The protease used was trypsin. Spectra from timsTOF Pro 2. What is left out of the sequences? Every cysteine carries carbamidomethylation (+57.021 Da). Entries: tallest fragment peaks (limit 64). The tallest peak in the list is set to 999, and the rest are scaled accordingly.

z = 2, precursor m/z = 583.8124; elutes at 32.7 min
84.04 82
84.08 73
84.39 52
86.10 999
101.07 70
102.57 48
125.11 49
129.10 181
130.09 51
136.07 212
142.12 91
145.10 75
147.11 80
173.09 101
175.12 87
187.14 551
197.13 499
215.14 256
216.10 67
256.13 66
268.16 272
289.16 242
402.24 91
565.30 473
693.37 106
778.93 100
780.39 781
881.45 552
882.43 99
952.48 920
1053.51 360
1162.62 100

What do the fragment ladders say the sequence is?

With m/z 583.8124 and charge 2+, the precursor has a neutral mass of 1165.610 Da.

y series, read from the C-terminus, starting from water plus a proton (19.018):
y1 175.12: +156.10 = R
y? 289.16: +114.04 = perhaps N, or G + G
y? 402.24: +113.08 = L/I
y? 565.30: +163.06 = Y
y? 693.37: +128.07 = Q
y? 780.39: +87.02 = S
y? 881.45: +101.06 = T
y? 952.48: +71.03 = A
Mass difference, last y ion to MH+: 214.14 = a gap (could be L/I + T, in either order)

Putting the steps together: [214.14]ATSQYL[114.04]R. This is not a full sequence. L is written for L/I.

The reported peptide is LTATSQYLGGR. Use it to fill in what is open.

Gap 214.14 -> LT (214.132)
Gap 114.04 -> GG (114.043)
Peptide mass: 1165.609 Da (calculated).

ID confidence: 0.99
Fragment matches:
* 86.10 = immonium L/I
* 952.48 = y9
* 780.39 = y7
* 881.45 = y8
* 187.14 = a2
* 197.13 = b2-H2O
* 565.30 = y5
* 268.16 = b3-H2O
* 215.14 = b2
* 289.16 = y3
* 136.07 = immonium Y
* 693.37 = y6
* 173.09 = int. TA
* 402.24 = y4
* 175.12 = y1
* 84.04 = immonium Q-NH3
* 145.10 = int. TA-CO
* 101.07 = immonium Q